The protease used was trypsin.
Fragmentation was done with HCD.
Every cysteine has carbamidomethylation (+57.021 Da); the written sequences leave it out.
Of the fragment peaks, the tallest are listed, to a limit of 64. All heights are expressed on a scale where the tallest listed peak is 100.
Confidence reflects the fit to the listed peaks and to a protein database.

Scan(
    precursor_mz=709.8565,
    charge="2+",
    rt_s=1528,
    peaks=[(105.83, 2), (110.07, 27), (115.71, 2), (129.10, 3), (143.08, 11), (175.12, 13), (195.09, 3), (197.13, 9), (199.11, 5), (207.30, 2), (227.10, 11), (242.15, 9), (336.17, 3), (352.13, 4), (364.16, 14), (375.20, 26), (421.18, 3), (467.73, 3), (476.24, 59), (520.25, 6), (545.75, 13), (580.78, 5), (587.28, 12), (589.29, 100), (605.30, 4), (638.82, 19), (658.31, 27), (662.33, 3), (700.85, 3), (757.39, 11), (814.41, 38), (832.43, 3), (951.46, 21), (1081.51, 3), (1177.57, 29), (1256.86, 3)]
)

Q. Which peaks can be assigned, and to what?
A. y1 175.12, y3 375.20, y5 587.28, y6 658.31, y7 757.39, y8 814.41, y9 951.46, y9^2 476.24, y11 1177.57, y11^2 589.29, y12^2 638.82, b2 143.08, b3 242.15, b7 662.33, b9 832.43, parent-H2O^2 700.85, int. HG 195.09, int. VP 197.13, int. PE-CO 199.11, int. PE 227.10, int. PEH 364.16, int. PEHGV 520.25, immonium H 110.07

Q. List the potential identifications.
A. AAVPEHGVAPDAER (99%)

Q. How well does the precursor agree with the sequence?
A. A theoretical m/z of 709.8548 puts the error at +2.4 ppm.

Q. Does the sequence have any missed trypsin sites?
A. No missed sites.

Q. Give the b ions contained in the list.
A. b2, b3, b7 and b9.

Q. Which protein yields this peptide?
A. Krueppel-like factor 9 (KLF9, Q13886), residues 22 to 35.